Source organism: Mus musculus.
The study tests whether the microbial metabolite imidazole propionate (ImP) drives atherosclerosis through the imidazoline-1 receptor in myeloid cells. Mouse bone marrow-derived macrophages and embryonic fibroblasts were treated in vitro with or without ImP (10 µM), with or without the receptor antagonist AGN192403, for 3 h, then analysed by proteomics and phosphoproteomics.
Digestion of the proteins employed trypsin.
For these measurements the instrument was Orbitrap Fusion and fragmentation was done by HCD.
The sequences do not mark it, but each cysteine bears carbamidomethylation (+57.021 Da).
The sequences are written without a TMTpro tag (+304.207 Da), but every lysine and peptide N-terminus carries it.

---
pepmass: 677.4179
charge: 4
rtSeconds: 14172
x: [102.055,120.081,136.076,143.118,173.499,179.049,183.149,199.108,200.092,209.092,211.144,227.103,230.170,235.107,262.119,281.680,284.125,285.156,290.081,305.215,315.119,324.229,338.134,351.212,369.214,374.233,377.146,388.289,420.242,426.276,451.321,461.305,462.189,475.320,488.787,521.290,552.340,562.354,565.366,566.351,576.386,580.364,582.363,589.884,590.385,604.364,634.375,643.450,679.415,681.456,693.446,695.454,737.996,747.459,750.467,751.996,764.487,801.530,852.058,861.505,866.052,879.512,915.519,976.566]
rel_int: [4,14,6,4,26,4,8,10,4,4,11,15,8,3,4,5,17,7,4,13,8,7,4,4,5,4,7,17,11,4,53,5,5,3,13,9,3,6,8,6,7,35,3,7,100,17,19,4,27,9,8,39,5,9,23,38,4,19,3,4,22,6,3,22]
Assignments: imm. E (102.055), internal PL-CO (183.149), internal EP-CO (199.108), internal EP-H2O (209.092), internal PL (211.144), internal EP (227.103), y2-H2O 2+ (281.680), internal PEG (284.125), cleaved tag (305.215), internal PLL (324.229), b1 (420.242), y1 (451.321), y6 2+ (488.787), b2 (521.290), internal PLLVE (552.340), y2-H2O (562.354), y2 (580.364), b5 2+ (590.385), b3 (634.375), internal IKP (643.450), y3 (693.446), b7 2+ (695.454), b4 (747.459), y4 (750.467), b8 2+ (751.996), b9 2+ (801.530), y5-H2O (861.505), b10 2+ (866.052), y5 (879.512), y6 (976.566)
Call: DTIIKPLLVEPEGLEK
Estimated probability: 0.99
Chemical formula: C106[13C]21H215N21[15N]6O35
Calculated mass: 2705.6401 Da
Explained intensity: 68%
Protein: Alpha-2-macroglobulin (A2M, Q7SIH1)
Location: 898-913
Neutral mass: 2705.642 Da
Order not fixed by the main ion series: P6-L7